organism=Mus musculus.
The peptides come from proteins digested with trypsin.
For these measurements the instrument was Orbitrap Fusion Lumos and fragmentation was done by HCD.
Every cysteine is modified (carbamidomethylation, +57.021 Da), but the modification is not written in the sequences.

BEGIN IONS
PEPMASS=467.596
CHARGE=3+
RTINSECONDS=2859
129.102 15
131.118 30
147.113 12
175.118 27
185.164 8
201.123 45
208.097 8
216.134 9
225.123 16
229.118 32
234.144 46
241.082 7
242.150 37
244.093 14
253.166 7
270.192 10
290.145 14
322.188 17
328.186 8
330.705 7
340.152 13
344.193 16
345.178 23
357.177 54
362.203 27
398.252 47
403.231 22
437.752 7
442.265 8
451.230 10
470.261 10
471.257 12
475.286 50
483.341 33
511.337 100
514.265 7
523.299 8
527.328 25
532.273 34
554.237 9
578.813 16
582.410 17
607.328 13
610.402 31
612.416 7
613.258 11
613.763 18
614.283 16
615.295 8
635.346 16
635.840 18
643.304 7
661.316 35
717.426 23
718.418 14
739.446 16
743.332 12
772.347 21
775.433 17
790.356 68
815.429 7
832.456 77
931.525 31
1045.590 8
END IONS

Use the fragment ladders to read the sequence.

Precursor at m/z 467.596 and 3+, hence neutral mass 1399.766 Da.

y ladder, starting at 19.018 for water plus a proton, read from the C-terminus:
y1 147.113: +128.095 = K
y2 234.144: +87.031 = S
y3 362.203: +128.059 = Q
y4 475.286: +113.083 = L/I
y ion 717.426: +242.140 = a gap, perhaps E + L/I, or K + N
y ion 832.456: +115.030 = D
y ion 931.525: +99.069 = V
Spacing between the final y ion and MH+: 469.25 = an unresolved gap

b series from the N-terminal end, starting value H+ (1.007):
b2 242.150: +241.143 = a gap, perhaps L/I + Q
b3 357.177: +115.027 = D
b4 470.261: +113.084 = L/I

These steps get as far as [241.143]DLVD[242.140]LQSK, leaving the gaps open. Mass does not tell L from I, so L stands for either.

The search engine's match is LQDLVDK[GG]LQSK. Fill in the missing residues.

- LQ: calculated 241.143, observed 241.143
- K[GG]: calculated 242.138, observed 242.140
The whole peptide comes to 1399.767 Da, against 1399.766 measured.

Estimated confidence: very strong
Explained peaks: y1-H2O at 129.10, y1 at 147.11, y2-H2O at 216.13, b2-NH3 at 225.12, y2 at 234.14, b2 at 242.15, DLV internal at 328.19, b3-NH3 at 340.15, y3-H2O at 344.19, y3-NH3 at 345.18, b3 at 357.18, y3 at 362.20, a4 at 442.27, b4 at 470.26, DK[GG]L internal at 471.26, y4 at 475.29, y10-H2O 2+ at 635.35, y10-NH3 2+ at 635.84, y5 at 717.43, y6-NH3 at 815.43, y6 at 832.46, y7 at 931.53
Further peaks fit a co-eluting peptide: RIQLVEEELDR [z=3] - y1 at 175.12, b2 at 270.19, y2 at 290.15, b3 at 398.25, y3 at 403.23, b4 at 511.34, y4 at 532.27, b5 at 610.40, y5 at 661.32, b6 at 739.45, y6 at 790.36